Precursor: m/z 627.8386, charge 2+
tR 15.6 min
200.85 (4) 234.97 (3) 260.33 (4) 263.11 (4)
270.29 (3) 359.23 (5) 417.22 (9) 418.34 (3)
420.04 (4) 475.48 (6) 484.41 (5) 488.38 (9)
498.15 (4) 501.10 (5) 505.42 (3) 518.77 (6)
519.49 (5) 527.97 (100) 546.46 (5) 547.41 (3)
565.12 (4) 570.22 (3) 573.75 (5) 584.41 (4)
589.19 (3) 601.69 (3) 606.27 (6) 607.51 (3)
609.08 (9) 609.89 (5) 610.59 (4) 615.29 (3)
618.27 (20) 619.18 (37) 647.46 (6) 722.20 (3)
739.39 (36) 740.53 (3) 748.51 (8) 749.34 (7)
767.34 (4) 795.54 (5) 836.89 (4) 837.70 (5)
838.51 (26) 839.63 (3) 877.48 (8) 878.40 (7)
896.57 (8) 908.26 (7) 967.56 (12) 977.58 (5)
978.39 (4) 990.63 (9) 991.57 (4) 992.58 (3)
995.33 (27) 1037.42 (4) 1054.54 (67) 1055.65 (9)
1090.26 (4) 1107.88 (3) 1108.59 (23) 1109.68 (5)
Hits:
- SISEVNHEVLK, probability 0.99
Modifications: none; Chemical formula: C54H91N15O19; Bond coverage: 8 of 10; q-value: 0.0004; Measured neutral mass: 1253.663 Da; Residues whose order the peaks leave open: N6-H7, V9-L10
Matched peaks:
359.23 y3
488.38 y4
739.39 y6
838.51 y7
967.56 y8
484.41 y8^2
1054.54 y9
527.97 y9^2
584.41 y10^2
417.22 b4
767.34 b7
896.57 b8
1108.59 b10
270.29 b3-H2O
977.58 b9-H2O
619.18 p-H2O^2
418.34 b4 isotope
740.53 y6 isotope
839.63 y7 isotope
1055.65 y9 isotope
1109.68 b10 isotope

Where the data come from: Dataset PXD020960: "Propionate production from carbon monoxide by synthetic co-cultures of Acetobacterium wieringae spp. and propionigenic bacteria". Species in the dataset: Acetobacterium wieringae and Anaerotignum neopropionicum DSM 3847. Conditions of this sample: strain: Acetobacterium wieringae strain JM + Anaerotignum neopropionicum DSM 3847; material: cell pellet; treatment: carbon monoxide with 20 mM acetate; medium: basal medium with 1 mM formate, 0.1 g/L yeast extract, 20 mM acetate, CO/N2/CO2 (50:30:20) headspace; time: day 4; extract: SDS lysate, in-gel trypsin digest; fraction: gel slice 2. Digestion of the proteins employed trypsin. Run on LTQ Orbitrap, fragmented with CID. The fragment scans are low resolution (about ±0.5 m/z).